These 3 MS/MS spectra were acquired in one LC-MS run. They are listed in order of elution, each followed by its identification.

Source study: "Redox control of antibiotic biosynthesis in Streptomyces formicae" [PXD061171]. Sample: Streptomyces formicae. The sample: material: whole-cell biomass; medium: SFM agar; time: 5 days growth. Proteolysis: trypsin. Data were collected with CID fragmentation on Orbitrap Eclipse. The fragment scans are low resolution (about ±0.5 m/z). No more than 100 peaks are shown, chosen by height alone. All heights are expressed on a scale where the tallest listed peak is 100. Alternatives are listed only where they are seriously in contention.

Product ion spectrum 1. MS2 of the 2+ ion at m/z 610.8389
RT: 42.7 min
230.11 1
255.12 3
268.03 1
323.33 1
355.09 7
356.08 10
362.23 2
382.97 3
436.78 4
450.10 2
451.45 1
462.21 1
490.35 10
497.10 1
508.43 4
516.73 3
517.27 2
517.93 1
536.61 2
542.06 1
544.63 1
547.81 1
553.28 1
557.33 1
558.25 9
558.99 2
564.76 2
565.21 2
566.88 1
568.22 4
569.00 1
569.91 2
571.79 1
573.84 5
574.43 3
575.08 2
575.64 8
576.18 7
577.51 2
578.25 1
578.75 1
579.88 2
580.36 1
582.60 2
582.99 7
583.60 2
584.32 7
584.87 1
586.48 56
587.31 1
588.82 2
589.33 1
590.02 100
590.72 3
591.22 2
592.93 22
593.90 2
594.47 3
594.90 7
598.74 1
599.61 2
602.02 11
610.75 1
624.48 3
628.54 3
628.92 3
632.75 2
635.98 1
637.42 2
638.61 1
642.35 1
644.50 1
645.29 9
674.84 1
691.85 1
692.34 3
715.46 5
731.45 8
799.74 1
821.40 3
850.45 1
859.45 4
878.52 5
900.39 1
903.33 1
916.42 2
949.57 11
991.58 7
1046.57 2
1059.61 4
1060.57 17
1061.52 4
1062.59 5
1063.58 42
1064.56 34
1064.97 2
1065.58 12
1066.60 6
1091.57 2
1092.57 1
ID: [+304.2071]-GGAPGAYAPR (90%)
Modifications: a TMTpro tag on the N-terminus | Backbone bonds with an ion: 6 of 9
Labelled peaks: 255.12 y2-NH3 | 362.23 b1 | 490.35 b3 | 602.02 p-H2O^2 | 715.46 b6 | 731.45 y7 | 859.45 y9 | 878.52 b7 | 949.57 b8 | 1046.57 b9

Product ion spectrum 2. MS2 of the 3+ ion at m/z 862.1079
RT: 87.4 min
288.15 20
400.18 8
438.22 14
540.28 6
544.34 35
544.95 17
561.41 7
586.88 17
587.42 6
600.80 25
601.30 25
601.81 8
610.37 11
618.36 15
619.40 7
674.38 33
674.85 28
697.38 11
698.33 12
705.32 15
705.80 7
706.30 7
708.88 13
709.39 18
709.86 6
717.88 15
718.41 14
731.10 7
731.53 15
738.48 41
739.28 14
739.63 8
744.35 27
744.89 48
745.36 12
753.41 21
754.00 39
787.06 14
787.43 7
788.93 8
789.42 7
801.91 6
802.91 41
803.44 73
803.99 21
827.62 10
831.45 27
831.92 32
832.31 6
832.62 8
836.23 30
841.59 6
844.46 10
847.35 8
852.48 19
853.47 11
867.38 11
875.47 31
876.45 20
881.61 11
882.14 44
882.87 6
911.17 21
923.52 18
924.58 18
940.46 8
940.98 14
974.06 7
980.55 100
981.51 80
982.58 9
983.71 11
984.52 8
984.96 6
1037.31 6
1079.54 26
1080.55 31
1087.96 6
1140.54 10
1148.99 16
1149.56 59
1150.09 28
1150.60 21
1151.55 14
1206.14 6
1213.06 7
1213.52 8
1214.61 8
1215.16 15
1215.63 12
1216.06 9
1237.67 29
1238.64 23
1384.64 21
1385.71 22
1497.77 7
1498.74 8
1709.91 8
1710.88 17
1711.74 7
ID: [+304.2071]-YAAQHPDIFSAVGAFSGGTDLR (99%)
Modifications: a TMTpro tag on the N-terminus | Backbone bonds with an ion: 15 of 21
Labelled peaks: 288.15 y2 | 438.22 b5^2 | 540.28 y11^2 | 544.34 b7^2 or y5-NH3 | 561.41 y5 | 600.80 b8^2 | 610.37 b3 | 618.36 y6 | 674.38 b9^2 | 705.32 y7 | 717.88 b10^2 | 738.48 b4 | 739.28 b4 isotope | 753.41 b11^2 | 802.91 b12^2 | 831.92 b13^2 | 852.48 y8 | 853.47 y8 isotope | 867.38 b14^2 | 875.47 b5 | 876.45 b5 isotope | 923.52 y9 | 940.98 b15^2 | 980.55 y10 | 981.51 y10 isotope | 1079.54 y11 | 1140.54 b20-NH3^2 or b20-H2O^2 | 1149.56 b20^2 | 1237.67 y13 | 1238.64 y13 isotope | 1384.64 y14 | 1385.71 y14 isotope | 1497.77 y15 | 1709.91 y17

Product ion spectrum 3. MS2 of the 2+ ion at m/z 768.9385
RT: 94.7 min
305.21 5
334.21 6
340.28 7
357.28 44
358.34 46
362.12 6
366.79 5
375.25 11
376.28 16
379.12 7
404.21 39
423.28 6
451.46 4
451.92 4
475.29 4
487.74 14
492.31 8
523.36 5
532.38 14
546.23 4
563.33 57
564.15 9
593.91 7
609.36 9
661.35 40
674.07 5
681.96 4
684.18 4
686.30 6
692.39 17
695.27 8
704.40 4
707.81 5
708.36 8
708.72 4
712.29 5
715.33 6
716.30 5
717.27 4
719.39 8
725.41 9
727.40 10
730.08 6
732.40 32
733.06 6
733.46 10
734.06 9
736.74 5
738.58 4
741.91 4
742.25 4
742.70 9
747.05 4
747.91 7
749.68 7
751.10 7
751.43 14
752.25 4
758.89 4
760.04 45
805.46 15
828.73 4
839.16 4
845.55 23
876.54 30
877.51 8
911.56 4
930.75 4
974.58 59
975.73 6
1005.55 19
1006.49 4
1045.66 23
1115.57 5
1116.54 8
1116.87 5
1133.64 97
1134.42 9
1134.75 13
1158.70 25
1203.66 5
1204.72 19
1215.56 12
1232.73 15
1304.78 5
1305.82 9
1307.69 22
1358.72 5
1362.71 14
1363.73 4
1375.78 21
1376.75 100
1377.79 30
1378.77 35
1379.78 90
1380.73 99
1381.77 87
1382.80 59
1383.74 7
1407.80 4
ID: [+304.2071]-VQEAIEALGFR (99%)
Modifications: a TMTpro tag on the N-terminus | Backbone bonds with an ion: 9 of 10
Labelled peaks: 305.21 y2-NH3 | 362.12 y3-NH3 | 376.28 a1 | 379.12 y3 | 404.21 b1 | 475.29 y4-NH3 | 492.31 y4 | 532.38 b2 | 546.23 y5-NH3 | 563.33 y5 | 564.15 y5 isotope | 661.35 b3 | 692.39 y6 | 704.40 a4 | 715.33 b4-NH3 | 732.40 b4 | 760.04 p-H2O^2 | 805.46 y7 | 845.55 b5 | 876.54 y8 | 877.51 y8 isotope | 974.58 b6 | 975.73 b6 isotope | 1005.55 y9 | 1006.49 y9 isotope | 1045.66 b7 | 1115.57 y10-H2O | 1116.54 y10-NH3 | 1133.64 y10 | 1158.70 b8 | 1362.71 b10 | 1363.73 b10 isotope